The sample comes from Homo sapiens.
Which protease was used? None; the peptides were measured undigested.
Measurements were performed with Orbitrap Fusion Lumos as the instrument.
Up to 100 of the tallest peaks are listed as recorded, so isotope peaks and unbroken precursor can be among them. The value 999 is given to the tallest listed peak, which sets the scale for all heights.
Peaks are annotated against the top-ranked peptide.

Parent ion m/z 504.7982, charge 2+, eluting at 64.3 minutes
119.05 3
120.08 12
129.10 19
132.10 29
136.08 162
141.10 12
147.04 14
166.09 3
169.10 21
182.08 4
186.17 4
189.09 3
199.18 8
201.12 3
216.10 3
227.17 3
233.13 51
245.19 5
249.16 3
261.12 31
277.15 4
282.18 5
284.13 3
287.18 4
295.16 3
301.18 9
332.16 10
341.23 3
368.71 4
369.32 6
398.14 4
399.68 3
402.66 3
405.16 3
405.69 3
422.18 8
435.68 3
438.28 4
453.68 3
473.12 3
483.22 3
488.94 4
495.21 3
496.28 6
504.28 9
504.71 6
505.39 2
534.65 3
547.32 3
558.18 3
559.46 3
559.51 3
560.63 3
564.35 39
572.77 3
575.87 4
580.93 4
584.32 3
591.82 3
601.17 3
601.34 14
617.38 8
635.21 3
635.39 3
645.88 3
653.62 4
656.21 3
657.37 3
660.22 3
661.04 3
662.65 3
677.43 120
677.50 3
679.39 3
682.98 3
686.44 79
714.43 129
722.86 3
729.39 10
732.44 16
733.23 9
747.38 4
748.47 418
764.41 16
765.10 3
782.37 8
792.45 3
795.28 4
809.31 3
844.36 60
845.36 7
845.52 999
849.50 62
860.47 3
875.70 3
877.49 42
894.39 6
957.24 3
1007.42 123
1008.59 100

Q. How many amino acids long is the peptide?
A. It has 8 residues.

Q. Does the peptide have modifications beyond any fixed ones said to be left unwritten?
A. No modifications to list.

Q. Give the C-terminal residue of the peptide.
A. Leucine or isoleucine (L/I)

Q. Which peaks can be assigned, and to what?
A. 132.10 (y_1); 136.08 (Imm-Y); 141.10 (PA-CO internal); 169.10 (PA internal); 227.17 (y_2-H2O); 233.13 (a_2); 245.19 (y_2); 249.16 (YL-CO internal); 261.12 (b_2); 277.15 (YL internal); 282.18 (PAI internal); 301.18 (b_5++); 332.16 (b_3); 341.23 (AIR internal); 438.28 (PAIR internal); 496.28 (precursor-NH3++); 547.32 (y_4-NH3); 564.35 (y_4); 584.32 (b_5-NH3); 601.34 (b_5); 677.43 (y_5); 714.43 (PAIRYL internal); 747.38 (b_6-NH3); 748.47 (y_6); 764.41 (b_6); 845.52 (y_7); 849.50 (a_7); 860.47 (b_7-NH3); 877.49 (b_7); 1008.59 (precursor)

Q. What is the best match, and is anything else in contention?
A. YPAIRYLL
Match confidence: almost certain, 99%
Not ruled out: none close

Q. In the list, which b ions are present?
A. b2, b3, b5, b6 and b7.

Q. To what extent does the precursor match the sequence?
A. The m/z should be 504.7975 in theory, so the error is +1.4 ppm.

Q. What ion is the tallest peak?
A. The ion y_7 accounts for m/z 845.52: the last 7 residues (PAIRYLL), charge 1+.